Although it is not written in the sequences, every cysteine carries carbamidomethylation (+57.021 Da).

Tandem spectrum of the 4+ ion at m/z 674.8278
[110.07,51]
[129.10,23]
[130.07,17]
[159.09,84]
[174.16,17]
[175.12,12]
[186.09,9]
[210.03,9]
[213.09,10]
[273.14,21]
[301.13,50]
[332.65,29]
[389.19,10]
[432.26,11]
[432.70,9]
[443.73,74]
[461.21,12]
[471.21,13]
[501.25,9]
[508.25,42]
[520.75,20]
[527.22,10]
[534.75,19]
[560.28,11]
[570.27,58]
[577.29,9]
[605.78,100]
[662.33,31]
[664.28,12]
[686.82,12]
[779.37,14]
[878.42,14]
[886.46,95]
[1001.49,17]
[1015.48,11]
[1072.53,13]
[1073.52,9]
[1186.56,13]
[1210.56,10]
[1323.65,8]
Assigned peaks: 175.12: y1 +R; 432.26: y3 +KE; 886.46: y7; 443.73: y7(2+); 1001.49: y8 +D; 501.25: y8(2+); 1072.53: y9 +A; 1186.56: y10 +N; 686.82: y11(2+) +W; 301.13: b2 +HY; 527.22: b4 +PE; 664.28: b5 +H; 332.65: b5(2+); 389.19: b6(2+) +L; 432.70: b7(2+) +S; 461.21: b8(2+) +G; 534.75: b9(2+) +F; 570.27: b10(2+) +A; 1210.56: b11 +A; 605.78: b11(2+); 1323.65: b12 +I; 662.33: b12(2+); 273.14: a2; 186.09: int. NA; 213.09: int. DP; 110.07: H immonium; 159.09: W immonium
Best match: HYPEHLSGFAAIWNADPDLEKER with an M+1 precursor (probable)
Calculated monoisotopic mass: 2694.2827 Da; Observed mass: 2695.282 Da (M+1 peak)

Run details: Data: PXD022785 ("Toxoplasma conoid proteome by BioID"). The sample was obtained from Toxoplasma gondii RH. Conditions of this sample: strain: RH Δku80 TATi; material: tachyzoites; treatment: biotin; dose: 150 µM; time: 24 h; medium: ED1 medium in human foreskin fibroblasts; extract: streptavidin pulldown. Cleaved with trypsin. Acquired on Q Exactive.